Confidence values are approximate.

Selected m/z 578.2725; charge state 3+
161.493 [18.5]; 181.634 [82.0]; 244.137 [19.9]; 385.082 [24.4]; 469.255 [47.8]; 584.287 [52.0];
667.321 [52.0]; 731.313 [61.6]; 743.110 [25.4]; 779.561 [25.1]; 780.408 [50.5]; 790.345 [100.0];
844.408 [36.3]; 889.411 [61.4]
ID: M[Oxidation]RLDEEVLM[Oxidation]DFFR
Reliability: 90%
Precursor mass error: -0.2 ppm; Intensity explained: 70%; Bond coverage: 5 of 12; Neutral mass: 1731.796 Da; Residues the ladder does not order: M1-E6, F11-R13
Matched peaks: 469.255 -> y(3) | 584.287 -> y(4) | 731.313 -> y(5) | 844.408 -> y(6) | 790.345 -> b(6) | 889.411 -> b(7) | 667.321 -> y(5)-CH4SO | 780.408 -> y(6)-CH4SO

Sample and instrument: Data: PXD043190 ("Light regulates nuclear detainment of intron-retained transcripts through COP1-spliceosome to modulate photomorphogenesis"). Species of origin: Arabidopsis thaliana. Conditions of this sample: genotype: DCS3 overexpression (HA tag); treatment: immunoprecipitation bait DCS3 (HA tag). The enzyme used for digestion was trypsin. Acquisition: HCD on Orbitrap Fusion.